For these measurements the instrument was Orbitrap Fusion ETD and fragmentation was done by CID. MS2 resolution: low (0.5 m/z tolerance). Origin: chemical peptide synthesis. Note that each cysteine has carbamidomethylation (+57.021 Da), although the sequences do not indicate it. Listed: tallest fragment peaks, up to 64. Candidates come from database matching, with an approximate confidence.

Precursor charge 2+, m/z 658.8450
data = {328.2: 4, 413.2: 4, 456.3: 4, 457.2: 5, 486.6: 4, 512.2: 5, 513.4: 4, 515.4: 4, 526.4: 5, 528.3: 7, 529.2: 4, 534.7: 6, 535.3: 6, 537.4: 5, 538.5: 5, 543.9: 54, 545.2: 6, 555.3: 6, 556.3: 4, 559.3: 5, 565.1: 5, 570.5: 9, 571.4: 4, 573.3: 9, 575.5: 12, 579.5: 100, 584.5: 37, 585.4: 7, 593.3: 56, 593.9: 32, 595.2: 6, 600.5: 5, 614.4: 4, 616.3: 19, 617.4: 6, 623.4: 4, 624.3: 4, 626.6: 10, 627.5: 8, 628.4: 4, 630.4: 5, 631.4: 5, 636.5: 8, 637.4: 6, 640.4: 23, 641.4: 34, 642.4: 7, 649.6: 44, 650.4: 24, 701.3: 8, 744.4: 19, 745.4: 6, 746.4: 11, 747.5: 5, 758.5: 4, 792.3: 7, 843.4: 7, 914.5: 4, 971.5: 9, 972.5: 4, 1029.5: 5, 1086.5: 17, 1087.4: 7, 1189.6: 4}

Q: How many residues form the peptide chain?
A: Length: 13 residues.

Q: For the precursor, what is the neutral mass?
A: 1315.675 Da. Working: subtract the proton mass 1.00728 from the m/z, then multiply by 2.

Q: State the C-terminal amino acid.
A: L/I (leucine or isoleucine).

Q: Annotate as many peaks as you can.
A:
y3-18	328.2
b5-18	456.3
b11^2	543.9
b6-18	555.3
y5	559.3
b6	573.3
b12^2	593.3
y6	616.3
y6 13C	617.4
prec-18^2	649.6
b7	701.3
y7	744.4
y7 13C	745.4
y8	843.4
y9	914.5
b10	971.5
b10 13C	972.5
y10	1029.5
b11	1086.5
b11 13C	1087.4

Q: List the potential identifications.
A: {"STVDAVQGGRDVL": 0.99}

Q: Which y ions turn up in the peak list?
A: y5, y6, y7, y8, y9 and y10.

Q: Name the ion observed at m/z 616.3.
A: What appears at m/z 616.3 is y6, namely the last 6 residues (GGRDVL), charge 1+.

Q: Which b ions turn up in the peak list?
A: b6, b7, b10, b11 and b12.